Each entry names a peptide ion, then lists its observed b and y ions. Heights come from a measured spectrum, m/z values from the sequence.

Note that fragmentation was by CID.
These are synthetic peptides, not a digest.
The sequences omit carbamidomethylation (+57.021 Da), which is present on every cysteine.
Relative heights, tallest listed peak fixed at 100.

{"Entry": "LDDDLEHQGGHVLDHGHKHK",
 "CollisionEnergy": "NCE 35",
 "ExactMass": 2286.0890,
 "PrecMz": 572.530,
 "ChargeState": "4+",
 "peakList": [[183.780, 1, "y4^3+"], [202.787, 1, "y5^3+"], [229.118, 15, "b2"], [248.474, 2, "y6^3+"], [275.166, 1, "y4^2+"], [284.172, 6, "y2"], [286.816, 1, "y7^3+"], [303.677, 1, "y5^2+"], [324.510, 1, "y8^3+"], [344.145, 6, "b3"], [357.533, 1, "y9^3+"], [372.207, 48, "y6^2+"], [403.220, 2, "y10^3+"], [406.511, 1, "b11^3+"], [412.267, 1, "y3"], [422.227, 1, "y11^3+"], [439.534, 1, "b12^3+"], [441.234, 4, "y12^3+"], [459.172, 8, "b4"], [477.228, 2, "b13^3+"], [483.712, 3, "b8^2+"], [483.920, 3, "y13^3+"], [486.262, 5, "y8^2+"], [512.223, 3, "b9^2+"], [515.571, 27, "b14^3+"], [529.606, 17, "y14^3+"], [535.796, 8, "y9^2+"], [540.733, 11, "b10^2+"], [549.326, 3, "y4"], [561.257, 35, "b15^3+"], [572.256, 1, "b5"], [572.621, 1, "y15^3+"], [580.264, 2, "b16^3+"], [606.347, 3, "y5"], [609.263, 5, "b11^2+"], [610.315, 16, "y16^3+"], [658.797, 10, "b12^2+"], [661.347, 10, "y12^2+"], [687.000, 41, "y18^3+"], [701.299, 5, "b6"], [714.335, 18, "b19^3+"], [715.339, 4, "b13^2+"], [725.342, 34, "y19^3+"], [725.377, 34, "y13^2+"], [743.406, 3, "y6"], [772.852, 100, "b14^2+"], [793.906, 6, "y14^2+"], [838.358, 4, "b7"], [841.382, 4, "b15^2+"], [858.427, 2, "y15^2+"], [858.433, 2, "y7"], [869.893, 1, "b16^2+"], [938.422, 1, "b17^2+"], [966.416, 2, "b8"], [971.517, 1, "y8"], [972.483, 1, "y17^2+"], [1002.470, 2, "b18^2+"], [1023.438, 1, "b9"], [1029.996, 1, "y18^2+"], [1080.459, 1, "b10"], [1087.510, 1, "y19^2+"], [1207.644, 1, "y10"], [1316.587, 1, "b12"], [1544.698, 1, "b14"]]}

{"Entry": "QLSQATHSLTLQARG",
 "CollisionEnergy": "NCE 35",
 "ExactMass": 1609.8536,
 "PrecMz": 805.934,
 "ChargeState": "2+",
 "peakList": [[232.140, 3, "y2"], [242.150, 3, "b2"], [303.178, 12, "y3"], [329.182, 5, "b3"], [423.246, 5, "y8^2+"], [427.212, 18, "b8^2+"], [431.236, 35, "y4"], [457.241, 7, "b4"], [528.278, 14, "b5"], [534.278, 4, "b10^2+"], [542.299, 13, "y10^2+"], [544.320, 36, "y5"], [629.325, 15, "b6"], [645.368, 70, "y6"], [685.363, 100, "y13^2+"], [690.367, 5, "b13^2+"], [758.452, 41, "y7"], [766.384, 34, "b7"], [768.418, 16, "b14^2+"], [845.484, 94, "y8"], [853.416, 14, "b8"], [966.500, 16, "b9"], [982.543, 87, "y9"], [1067.548, 8, "b10"], [1083.591, 67, "y10"], [1154.628, 39, "y11"], [1180.632, 7, "b11"], [1282.686, 8, "y12"], [1308.691, 6, "b12"], [1369.718, 14, "y13"], [1379.728, 6, "b13"]]}

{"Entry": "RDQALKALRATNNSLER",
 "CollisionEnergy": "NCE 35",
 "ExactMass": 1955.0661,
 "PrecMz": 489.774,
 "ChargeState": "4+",
 "peakList": [[175.119, 7, "y1"], [200.601, 1, "b3^2+"], [209.126, 1, "y3^2+"], [236.119, 1, "b4^2+"], [238.142, 1, "b6^3+"], [252.642, 1, "y4^2+"], [261.821, 1, "b7^3+"], [272.135, 24, "b2"], [292.661, 2, "b5^2+"], [304.162, 7, "y2"], [309.664, 1, "y5^2+"], [351.549, 3, "b9^3+"], [354.188, 1, "y9^3+"], [356.709, 1, "b6^2+"], [366.685, 1, "y6^2+"], [375.228, 2, "b10^3+"], [392.227, 11, "b7^2+"], [400.194, 12, "b3"], [408.911, 2, "b11^3+"], [415.562, 1, "y11^3+"], [417.209, 18, "y7^2+"], [417.246, 18, "y3"], [446.925, 13, "b12^3+"], [448.769, 2, "b8^2+"], [452.728, 16, "y8^2+"], [458.260, 21, "y12^3+"], [471.231, 37, "b4"], [484.939, 1, "b13^3+"], [495.955, 4, "y13^3+"], [504.278, 17, "y4"], [513.950, 12, "b14^3+"], [526.820, 2, "b9^2+"], [530.778, 2, "y9^2+"], [551.645, 5, "b15^3+"], [584.315, 60, "b5"], [587.320, 41, "y10^2+"], [594.659, 8, "b16^3+"], [612.862, 2, "b11^2+"], [618.321, 6, "y5"], [622.839, 100, "y11^2+"], [669.884, 17, "b12^2+"], [686.886, 97, "y12^2+"], [712.410, 5, "b6"], [726.905, 12, "b13^2+"], [732.363, 2, "y6"], [743.428, 12, "y13^2+"], [770.421, 4, "b14^2+"], [778.947, 2, "y14^2+"], [783.447, 1, "b7"], [826.963, 5, "b15^2+"], [833.411, 1, "y7"], [842.976, 1, "y15^2+"], [896.531, 1, "b8"], [900.490, 1, "y16^2+"], [904.448, 2, "y8"], [1052.632, 1, "b9"]]}